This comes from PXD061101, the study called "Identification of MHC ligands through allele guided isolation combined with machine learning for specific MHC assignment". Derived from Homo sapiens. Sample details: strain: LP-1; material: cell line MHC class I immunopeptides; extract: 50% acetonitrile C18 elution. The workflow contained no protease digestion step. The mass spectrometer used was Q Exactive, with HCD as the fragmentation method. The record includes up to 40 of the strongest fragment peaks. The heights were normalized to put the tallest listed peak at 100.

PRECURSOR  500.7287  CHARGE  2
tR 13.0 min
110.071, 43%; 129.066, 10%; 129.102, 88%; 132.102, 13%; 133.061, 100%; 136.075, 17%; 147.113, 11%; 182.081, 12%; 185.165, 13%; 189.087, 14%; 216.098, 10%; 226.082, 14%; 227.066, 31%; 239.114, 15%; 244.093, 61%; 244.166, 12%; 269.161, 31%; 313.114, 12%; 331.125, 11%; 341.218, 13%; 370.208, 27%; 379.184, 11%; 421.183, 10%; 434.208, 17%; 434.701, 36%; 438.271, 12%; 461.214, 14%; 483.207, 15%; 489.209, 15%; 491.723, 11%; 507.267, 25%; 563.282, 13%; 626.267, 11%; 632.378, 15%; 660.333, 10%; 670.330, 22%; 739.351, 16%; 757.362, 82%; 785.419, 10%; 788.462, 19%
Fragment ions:
132.102,y1 +L
269.161,y2 +H
370.208,y3 +T
507.267,y4 +H
670.330,y5 +Y
757.362,y6 +S
379.184,y6^2
244.093,b2 +DQ
331.125,b3 +S
739.351,y6-H2O
434.208,y7-H2O^2
434.701,y7-NH3^2
226.082,b2-H2O
227.066,b2-NH3
313.114,b3-H2O
216.098,a2
491.723,precursor-H2O^2
239.114,internal-HT
489.209,internal-SYHT
110.071,H immonium
136.075,Y immonium
Candidate sequences:
* DQSYHTHL | 99%
Elemental formula: C43H61N13O15; Explained intensity: 56%; Bonds covered: 6 of 7; Precursor neutral mass: 999.443 Da; Order not fixed by the main ion series: D1-Q2